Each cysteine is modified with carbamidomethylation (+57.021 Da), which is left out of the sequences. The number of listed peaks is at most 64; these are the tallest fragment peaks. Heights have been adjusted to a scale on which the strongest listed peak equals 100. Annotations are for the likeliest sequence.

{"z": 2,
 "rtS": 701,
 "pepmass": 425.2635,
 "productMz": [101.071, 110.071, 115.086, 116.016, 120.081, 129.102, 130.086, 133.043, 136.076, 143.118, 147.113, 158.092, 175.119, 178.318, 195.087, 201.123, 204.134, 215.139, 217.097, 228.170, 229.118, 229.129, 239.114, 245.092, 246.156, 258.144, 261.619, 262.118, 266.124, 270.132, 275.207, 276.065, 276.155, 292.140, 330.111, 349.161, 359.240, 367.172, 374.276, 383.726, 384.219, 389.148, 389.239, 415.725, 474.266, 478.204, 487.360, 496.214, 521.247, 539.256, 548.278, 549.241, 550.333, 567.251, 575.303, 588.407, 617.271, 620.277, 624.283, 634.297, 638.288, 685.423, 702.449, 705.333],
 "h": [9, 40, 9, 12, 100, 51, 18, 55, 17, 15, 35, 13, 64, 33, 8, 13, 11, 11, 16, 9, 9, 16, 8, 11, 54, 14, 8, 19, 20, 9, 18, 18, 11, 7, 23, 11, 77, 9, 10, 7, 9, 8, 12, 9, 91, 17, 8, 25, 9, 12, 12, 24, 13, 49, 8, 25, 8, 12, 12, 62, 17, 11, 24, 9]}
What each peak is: y1 = 147.113; y2 = 275.207; y3 = 374.276; y4 = 487.360; y5 = 588.407; y6 = 702.449; b2 = 262.118; y1-18 = 129.102; y1-17 = 130.086; y6-17 = 685.423; b2-17 = 245.092; imm. F = 120.081
Peptide: FNTLVKK
Confidence in the match: 0.99
PTMs: none; Chemical formula: C40H68N10O10; Theoretical neutral mass: 848.5120 Da; Bonds covered: 6 of 6; Observed mass: 848.512 Da; Residues the ladder does not order: none
Apparently also in the isolation window: AGHTEAACDLAR, 3+, precursor 424.53. Ions: y1 = 175.119; y2 = 246.156; b3 = 266.124; y3 = 359.240; b4 = 367.172; y4 = 474.266; b5 = 496.214; b6 = 567.251; y5 = 634.297; b7 = 638.288; y6 = 705.333

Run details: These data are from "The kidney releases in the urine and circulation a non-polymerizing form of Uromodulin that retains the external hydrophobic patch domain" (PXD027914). The sample: organism: Homo sapiens; method: Orbitrap Fusion Lumos, trypsin digest, EThcD. Digestion: trypsin. These are HCD spectra.